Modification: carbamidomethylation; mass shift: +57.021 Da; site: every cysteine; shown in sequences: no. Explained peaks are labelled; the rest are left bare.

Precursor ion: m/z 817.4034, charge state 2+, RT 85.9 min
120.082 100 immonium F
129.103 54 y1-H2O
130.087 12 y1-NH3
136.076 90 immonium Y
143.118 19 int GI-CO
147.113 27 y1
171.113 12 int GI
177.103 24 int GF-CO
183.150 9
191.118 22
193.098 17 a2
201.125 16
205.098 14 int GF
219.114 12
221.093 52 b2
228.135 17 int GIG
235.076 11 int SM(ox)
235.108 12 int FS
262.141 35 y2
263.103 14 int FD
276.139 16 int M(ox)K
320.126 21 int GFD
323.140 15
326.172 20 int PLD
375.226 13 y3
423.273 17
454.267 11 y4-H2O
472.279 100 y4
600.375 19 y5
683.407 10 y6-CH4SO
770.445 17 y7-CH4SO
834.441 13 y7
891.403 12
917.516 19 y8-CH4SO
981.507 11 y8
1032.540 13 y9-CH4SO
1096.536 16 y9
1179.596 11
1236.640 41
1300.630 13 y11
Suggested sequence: YGIGFDFSM(ox)KPLDK (secure, 99%)
Formula: C76H112N16O22S | Share of listed intensity explained: 84% | Backbone bonds with an ion: 10 of 13 | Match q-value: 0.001 | Protein: Major surface protein (HMPREF9195_00983, A0AA87NTL4) | Position in protein: 265-278 | Neutral mass: 1632.792 Da | Cleavage: one end was not made by the enzyme

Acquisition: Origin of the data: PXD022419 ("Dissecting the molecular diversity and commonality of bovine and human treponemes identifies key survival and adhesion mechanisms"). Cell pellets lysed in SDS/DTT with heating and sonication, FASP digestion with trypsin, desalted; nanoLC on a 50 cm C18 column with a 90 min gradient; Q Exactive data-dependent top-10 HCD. The sample: organism: Treponema sp. T19; material: cell pellet. Digestion of the proteins employed trypsin. The instrument was Q Exactive.